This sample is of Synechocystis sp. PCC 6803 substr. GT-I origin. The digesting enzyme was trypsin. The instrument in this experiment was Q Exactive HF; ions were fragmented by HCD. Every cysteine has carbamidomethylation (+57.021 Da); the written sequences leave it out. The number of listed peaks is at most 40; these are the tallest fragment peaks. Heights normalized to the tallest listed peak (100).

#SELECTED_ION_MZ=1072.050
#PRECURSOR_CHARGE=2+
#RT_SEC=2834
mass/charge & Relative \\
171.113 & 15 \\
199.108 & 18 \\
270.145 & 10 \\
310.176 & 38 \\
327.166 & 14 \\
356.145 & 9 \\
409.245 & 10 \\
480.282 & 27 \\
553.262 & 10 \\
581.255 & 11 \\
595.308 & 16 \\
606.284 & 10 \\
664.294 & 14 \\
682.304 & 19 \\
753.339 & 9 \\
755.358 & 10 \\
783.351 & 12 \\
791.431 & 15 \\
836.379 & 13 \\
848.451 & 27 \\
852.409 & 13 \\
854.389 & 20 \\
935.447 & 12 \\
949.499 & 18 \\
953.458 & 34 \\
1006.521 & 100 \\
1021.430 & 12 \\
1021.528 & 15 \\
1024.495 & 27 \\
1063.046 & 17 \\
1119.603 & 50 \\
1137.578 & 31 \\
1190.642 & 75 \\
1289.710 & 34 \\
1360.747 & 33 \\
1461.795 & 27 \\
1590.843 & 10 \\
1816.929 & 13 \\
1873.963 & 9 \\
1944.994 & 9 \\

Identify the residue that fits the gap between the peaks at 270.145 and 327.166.
The gap is 57.021, which matches glycine (G), residue mass 57.021.

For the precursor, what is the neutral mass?
2142.085 Da [(m/z − 1.00728) × 2].

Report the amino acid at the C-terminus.
K, lysine.

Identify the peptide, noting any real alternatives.
TPAGPEETAVAIGTGPVDAVYK [confident, 99%]

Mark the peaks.
a2+: 171.113
b2+: 199.108
b3+: 270.145
y2+: 310.176
b4+: 327.166
int(PEE): 356.145
y3+: 409.245
y4+: 480.282
b6+: 553.262
int(PAGPEE): 581.255
y5+: 595.308
b7-H2O+: 664.294
b7+: 682.304
a8+: 755.358
b8+: 783.351
y7+: 791.431
b9-H2O+: 836.379
y8+: 848.451
b9+: 854.389
b10-H2O+: 935.447
y9+: 949.499
b10+: 953.458
y10+: 1006.521
y21++: 1021.528
b11+: 1024.495
precursor-H2O++: 1063.046
y11+: 1119.603
b12+: 1137.578
y12+: 1190.642
y13+: 1289.710
y14+: 1360.747
y15+: 1461.795
y16+: 1590.843
y18+: 1816.929
y19+: 1873.963
y20+: 1944.994

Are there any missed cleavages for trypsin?
There are none.

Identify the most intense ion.
The annotation at m/z 1006.521 is y10+, which stands for the last 10 residues (GTGPVDAVYK), charge 1+.

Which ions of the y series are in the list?
y2, y3, y4, y5, y7, y8, y9, y10, y11, y12, y13, y14, y15, y16, y18, y19, y20 and y21.

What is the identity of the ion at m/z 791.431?
The m/z 791.431 peak is y7+, meaning the last 7 residues (PVDAVYK), charge 1+.